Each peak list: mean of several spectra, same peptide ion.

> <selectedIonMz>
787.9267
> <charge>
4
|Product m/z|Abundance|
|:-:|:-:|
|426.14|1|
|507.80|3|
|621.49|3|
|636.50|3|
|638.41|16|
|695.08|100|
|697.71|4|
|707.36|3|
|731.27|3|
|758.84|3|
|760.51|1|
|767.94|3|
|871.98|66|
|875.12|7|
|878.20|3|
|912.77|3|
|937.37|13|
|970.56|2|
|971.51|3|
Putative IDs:
  [+304.2054]-MSIASFYNPGSDSVIFPAPELIGK[+304.2054] (0.60)
Explained peaks: y3 = 621.49, b3 = 636.50, y9 2+ = 638.41, y10 2+ = 695.08, b4 = 707.36, b14-H2O 2+ = 871.98, b15 2+ = 937.37

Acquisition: In terms of species, the sample is from Arabidopsis thaliana. The peptide ions were fragmented by CID. Fragment masses are of low resolution, good to about 0.5 m/z.